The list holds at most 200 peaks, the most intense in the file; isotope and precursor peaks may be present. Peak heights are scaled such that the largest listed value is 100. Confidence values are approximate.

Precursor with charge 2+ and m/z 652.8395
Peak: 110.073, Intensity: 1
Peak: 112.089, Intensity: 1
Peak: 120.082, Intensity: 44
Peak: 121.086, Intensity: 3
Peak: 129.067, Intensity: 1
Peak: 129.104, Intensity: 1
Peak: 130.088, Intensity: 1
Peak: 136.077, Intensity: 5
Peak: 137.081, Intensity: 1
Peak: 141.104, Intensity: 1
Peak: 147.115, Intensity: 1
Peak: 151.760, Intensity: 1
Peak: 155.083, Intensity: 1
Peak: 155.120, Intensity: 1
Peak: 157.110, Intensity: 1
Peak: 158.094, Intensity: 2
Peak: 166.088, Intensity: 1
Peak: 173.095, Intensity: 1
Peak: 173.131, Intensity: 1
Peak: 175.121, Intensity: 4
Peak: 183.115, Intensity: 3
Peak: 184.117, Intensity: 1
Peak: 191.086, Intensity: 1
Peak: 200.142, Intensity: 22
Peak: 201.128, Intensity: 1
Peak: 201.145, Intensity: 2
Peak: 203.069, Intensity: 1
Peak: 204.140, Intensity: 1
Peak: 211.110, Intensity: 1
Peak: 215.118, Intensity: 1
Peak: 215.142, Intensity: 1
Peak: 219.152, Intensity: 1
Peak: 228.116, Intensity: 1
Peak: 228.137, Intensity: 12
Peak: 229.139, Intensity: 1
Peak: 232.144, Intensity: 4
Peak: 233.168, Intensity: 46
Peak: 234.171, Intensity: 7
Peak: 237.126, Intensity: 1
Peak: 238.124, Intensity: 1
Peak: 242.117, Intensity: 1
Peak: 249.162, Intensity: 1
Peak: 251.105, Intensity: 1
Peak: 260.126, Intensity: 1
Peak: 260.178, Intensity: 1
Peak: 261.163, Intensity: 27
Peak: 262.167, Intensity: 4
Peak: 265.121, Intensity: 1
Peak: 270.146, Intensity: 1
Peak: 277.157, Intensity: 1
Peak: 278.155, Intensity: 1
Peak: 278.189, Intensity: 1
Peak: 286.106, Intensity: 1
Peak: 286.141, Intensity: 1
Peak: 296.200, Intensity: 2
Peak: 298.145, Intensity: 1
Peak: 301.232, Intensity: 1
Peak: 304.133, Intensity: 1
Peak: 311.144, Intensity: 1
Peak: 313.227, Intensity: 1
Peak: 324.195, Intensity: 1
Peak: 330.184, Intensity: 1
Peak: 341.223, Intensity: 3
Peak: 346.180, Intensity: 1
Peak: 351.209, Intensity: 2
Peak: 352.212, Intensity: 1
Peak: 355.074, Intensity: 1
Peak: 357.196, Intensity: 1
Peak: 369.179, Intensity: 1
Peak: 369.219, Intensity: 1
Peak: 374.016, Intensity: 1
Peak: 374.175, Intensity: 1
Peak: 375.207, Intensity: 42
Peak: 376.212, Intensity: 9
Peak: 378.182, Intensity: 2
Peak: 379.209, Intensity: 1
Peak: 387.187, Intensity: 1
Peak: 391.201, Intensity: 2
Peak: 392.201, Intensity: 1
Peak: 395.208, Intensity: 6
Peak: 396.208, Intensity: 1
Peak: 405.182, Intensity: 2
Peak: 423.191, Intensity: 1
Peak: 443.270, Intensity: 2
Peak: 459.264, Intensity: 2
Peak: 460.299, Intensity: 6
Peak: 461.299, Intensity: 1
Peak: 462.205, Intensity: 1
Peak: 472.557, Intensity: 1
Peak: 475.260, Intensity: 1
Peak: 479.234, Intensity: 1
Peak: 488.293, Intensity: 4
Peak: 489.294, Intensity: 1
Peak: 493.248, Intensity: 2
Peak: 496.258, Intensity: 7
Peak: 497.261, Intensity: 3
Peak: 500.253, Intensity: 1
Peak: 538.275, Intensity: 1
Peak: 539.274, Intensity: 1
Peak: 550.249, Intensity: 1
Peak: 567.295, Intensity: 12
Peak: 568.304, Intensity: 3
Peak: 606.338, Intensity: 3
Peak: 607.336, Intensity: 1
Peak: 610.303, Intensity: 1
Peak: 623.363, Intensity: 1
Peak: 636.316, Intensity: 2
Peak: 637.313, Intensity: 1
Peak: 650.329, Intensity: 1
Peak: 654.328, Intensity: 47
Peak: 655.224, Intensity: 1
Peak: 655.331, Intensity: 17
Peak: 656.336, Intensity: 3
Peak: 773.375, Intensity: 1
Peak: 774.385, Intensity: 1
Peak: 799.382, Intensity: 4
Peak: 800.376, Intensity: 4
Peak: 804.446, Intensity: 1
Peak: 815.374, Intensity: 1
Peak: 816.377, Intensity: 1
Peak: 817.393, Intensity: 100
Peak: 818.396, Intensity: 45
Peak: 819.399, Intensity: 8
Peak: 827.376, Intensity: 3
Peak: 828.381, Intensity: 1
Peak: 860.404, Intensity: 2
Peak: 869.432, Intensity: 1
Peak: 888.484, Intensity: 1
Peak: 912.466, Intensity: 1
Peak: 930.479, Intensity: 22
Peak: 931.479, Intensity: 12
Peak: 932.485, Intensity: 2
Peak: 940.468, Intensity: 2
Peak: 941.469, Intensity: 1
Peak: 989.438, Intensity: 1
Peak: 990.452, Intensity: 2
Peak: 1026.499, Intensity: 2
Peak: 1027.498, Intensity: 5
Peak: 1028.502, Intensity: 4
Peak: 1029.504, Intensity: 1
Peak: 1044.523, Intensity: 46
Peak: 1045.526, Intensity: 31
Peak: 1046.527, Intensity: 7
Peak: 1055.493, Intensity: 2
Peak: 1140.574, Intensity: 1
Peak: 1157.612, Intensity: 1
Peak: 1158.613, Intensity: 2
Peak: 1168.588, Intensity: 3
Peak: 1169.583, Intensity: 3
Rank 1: FLNIYSATYGR (99%)
Mods: none; Elemental formula: C61H89N15O17; Cleavages seen: 9 of 10; From protein: Protein eva-1 homolog C (EVA1C, P58658); Neutral mass: 1303.664 Da
Annotation: 817.39 y7, 1044.52 y9, 233.17 a2, 818.40 y7 iso1, 120.08 imm. F, 375.21 b3, 1045.53 y9 iso1, 261.16 b2, 200.14 internal LN-CO, 930.48 y8, 931.48 y8 iso1, 228.14 internal LN, 567.30 y5, 376.21 b3 iso1, 819.40 y7 iso2, 1046.53 y9 iso2, 234.17 a2 iso1, 496.26 y4, 460.30 a4, 395.21 y3, 136.08 imm. Y, 1027.50 y9-NH3, 262.17 b2 iso1, 488.29 b4, 175.12 y1, 232.14 y2, 1028.50 y9-NH3 iso1, 799.38 y7-H2O, 121.09 imm. F iso1, 497.26 y4 iso1, 341.22 internal LNI, 378.18 y3-NH3, 391.20 internal NIY, 932.49 y8 iso2, 201.15 internal LN-CO iso1, 1158.61 y10 iso1, 158.09 y1-NH3, 636.32 y6-H2O, 489.29 b4 iso1, 249.16 internal IY-CO, 461.30 a4 iso1, 1157.61 y10, 229.14 internal LN iso1, 479.23 y4-NH3, 396.21 y3 iso1, 251.11 internal YS, 912.47 y8-H2O, 1140.57 y10-NH3, 260.13 internal SAT, 237.13 internal TY-CO, 1029.50 y9-NH3 iso2, 242.12 internal SAT-H2O, 277.16 internal IY, 392.20 internal NIY iso1, 137.08 imm. Y iso1, 423.19 internal YSAT, 357.20 b3-H2O, 265.12 internal TY, 112.09 imm. R-NH3, 155.08 internal AT-H2O, 157.11 y1-H2O, 173.10 internal AT, 215.12 y2-NH3

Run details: The analysed material came from Homo sapiens. Protein digestion was performed with trypsin. Which fragmentation method? HCD.